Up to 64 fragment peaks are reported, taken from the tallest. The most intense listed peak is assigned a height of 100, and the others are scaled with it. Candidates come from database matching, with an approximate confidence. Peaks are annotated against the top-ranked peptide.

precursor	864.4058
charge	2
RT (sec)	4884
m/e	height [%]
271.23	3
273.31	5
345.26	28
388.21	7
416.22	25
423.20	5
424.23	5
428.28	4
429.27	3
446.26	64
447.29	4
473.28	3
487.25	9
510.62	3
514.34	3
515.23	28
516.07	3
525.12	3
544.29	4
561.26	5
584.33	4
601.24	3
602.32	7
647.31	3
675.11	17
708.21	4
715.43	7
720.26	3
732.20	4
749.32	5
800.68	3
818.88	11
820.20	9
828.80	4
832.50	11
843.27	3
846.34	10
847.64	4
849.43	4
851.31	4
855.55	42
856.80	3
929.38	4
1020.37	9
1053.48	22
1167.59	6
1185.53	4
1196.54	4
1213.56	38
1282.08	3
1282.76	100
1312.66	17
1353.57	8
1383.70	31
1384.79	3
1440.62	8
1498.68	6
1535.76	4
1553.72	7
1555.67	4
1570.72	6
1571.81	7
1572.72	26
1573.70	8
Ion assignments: [(446.26, "y4"), (561.26, "y5"), (1053.48, "y9"), (1213.56, "y10"), (1312.66, "y11"), (1383.70, "y12"), (345.26, "b1"), (416.22, "b2"), (515.23, "b3"), (675.11, "b4"), (732.20, "b5"), (1020.37, "b7"), (1167.59, "b8"), (1282.76, "b9"), (1353.57, "b10"), (1440.62, "b11"), (1553.72, "b12"), (271.23, "y2-NH3"), (428.28, "y4-H2O"), (544.29, "y5-NH3"), (851.31, "y7-NH3"), (1196.54, "y10-NH3"), (843.27, "b6-NH3"), (1535.76, "b12-H2O"), (388.21, "a2"), (487.25, "a3"), (647.31, "a4"), (832.50, "a6"), (855.55, "p-H2O^2"), (447.29, "y4 13C"), (516.07, "b3 13C"), (1384.79, "y12 13C")]
Call: [+229.1629]-DAVC[+57.0215]GQC[+57.0215]FDASLR (confident)
Mods: a TMT 6/10/11-plex tag on the N-terminus, carbamidomethylation on C4 and carbamidomethylation on C7
Chemical formula: C68[13C]4H115N20[15N]O24S2
Calculated monoisotopic mass: 1726.7970 Da
Precursor error: +0.0 ppm
Matched intensity: 75%
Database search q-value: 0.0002
Source protein: Uncharacterized protein (PAPYR_3244, A0ABQ8UN42)
Protein positions: 163-175
Species: Paratrimastix pyriformis
Precursor neutral mass: 1726.797 Da
Order taken from the database: Q6-C7

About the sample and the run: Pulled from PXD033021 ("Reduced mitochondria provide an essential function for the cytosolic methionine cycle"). Organism: Paratrimastix pyriformis. Recorded for this sample: material: cells; tmt channels: differential centrifugation subcellular fractions (LOPIT). Protease: trypsin. Instrument and fragmentation method: Orbitrap Fusion, CID. Fragment tolerance: 0.5 m/z.